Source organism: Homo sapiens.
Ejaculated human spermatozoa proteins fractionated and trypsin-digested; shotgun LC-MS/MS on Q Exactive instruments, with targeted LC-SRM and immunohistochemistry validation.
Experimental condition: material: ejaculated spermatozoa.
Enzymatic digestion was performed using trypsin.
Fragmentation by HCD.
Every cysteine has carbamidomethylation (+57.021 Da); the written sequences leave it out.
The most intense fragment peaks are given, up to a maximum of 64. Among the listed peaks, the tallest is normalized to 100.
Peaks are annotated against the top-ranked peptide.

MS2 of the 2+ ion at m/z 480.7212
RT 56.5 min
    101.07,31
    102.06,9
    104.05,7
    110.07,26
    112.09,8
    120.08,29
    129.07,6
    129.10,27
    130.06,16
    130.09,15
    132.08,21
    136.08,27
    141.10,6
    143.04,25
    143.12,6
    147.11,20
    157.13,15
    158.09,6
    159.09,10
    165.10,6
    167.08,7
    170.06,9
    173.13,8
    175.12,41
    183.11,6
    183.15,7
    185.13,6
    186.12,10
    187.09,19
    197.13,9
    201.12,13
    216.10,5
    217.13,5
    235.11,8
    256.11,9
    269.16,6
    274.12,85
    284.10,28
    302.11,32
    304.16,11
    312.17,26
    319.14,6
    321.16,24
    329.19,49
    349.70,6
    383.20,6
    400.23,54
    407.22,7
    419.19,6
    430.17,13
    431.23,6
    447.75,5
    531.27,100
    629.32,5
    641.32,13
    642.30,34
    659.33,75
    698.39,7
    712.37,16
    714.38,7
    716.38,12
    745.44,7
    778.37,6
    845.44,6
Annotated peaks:
175.12	y1 +R
329.19	y3 +PG
400.23	y4 +A
531.27	y5 +M
659.33	y6 +Q
302.11	b2 +DW
430.17	b3 +Q
158.09	y1-NH3
312.17	y3-NH3
383.20	y4-NH3
642.30	y6-NH3
284.10	b2-H2O
274.12	a2
101.07	imm Q
104.05	imm M
112.09	imm R-NH3
159.09	imm W
Interpretation: DWQMAPGR, probability 99%
Matched intensity: 54%
Cleavages seen: 5 of 7
Neutral mass: 959.428 Da
Order taken from the database: D1-W2, P6-G7